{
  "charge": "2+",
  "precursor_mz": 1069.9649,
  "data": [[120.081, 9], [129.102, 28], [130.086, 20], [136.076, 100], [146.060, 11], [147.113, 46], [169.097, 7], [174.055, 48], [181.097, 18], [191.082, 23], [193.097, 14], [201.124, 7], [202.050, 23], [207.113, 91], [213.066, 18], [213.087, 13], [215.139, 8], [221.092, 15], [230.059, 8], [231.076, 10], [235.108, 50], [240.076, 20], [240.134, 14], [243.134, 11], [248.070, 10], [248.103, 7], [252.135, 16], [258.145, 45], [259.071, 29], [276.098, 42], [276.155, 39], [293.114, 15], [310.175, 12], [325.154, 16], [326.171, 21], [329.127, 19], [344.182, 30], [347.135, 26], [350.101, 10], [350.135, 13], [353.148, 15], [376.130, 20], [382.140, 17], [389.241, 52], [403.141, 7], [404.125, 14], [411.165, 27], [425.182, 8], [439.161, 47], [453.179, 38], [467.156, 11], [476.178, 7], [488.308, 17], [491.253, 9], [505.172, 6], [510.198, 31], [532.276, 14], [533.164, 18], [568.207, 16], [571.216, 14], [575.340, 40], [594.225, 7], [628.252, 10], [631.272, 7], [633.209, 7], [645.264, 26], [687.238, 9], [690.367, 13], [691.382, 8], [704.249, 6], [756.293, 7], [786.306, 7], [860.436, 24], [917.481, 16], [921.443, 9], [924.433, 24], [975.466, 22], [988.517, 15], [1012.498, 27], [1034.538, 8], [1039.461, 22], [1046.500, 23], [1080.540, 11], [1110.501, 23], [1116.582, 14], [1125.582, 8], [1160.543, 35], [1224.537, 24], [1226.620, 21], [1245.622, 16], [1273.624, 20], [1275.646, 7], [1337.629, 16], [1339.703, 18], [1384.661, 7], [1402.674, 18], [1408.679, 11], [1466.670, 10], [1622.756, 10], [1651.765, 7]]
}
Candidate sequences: {"AYW[Dioxidation]GYELNADSM[Oxidation]DSVIEK": "90%"}
Precursor error: +0.1 ppm; Explained intensity: 50%; Bond coverage: 15 of 17; Precursor neutral mass: 2137.915 Da; Stretches of unproven order: A1-Y2, S11-M12
Fragment annotation: y1-18 129.102, y1-17 130.086, immonium Y 136.076, y1 147.113, a2 207.113, b2 235.108, y2-18 258.145, y2 276.155, internal-DSM[Oxidation] 350.101, internal-GYE 350.135, y3 389.241, a3 425.182, internal-YW[Dioxidation]G 439.161, b3 453.179, y4 488.308, b4 510.198, internal-W[Dioxidation]GYE 568.207, y5 575.340, y6 690.367, y6 13C 691.382, y8-64 860.436, y8 924.433, y9-64 975.466, y9 1039.461, y10-64 1046.500, y10 1110.501, y11-64 1160.543, y11 1224.537, y12-64 1273.624, y12 1337.629, y13-64 1402.674, y13 1466.670, y15-64 1622.756

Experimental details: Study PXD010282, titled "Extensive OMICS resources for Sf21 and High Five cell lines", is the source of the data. Organisms in this study: Spodoptera frugiperda and Trichoplusia ni. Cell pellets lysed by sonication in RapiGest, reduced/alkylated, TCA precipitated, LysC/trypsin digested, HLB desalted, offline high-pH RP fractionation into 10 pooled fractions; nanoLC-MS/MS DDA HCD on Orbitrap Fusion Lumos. Recorded for this sample: strain: Sf21; material: cells; extract: tryptic peptides, high pH reversed-phase prefractionated; method: MaxQuant Andromeda peak list, HCD FTMS. Proteolytic enzyme: trypsin. These are deconvoluted peaks, so an ion of higher charge, the precursor included, can appear at its 1+ m/z.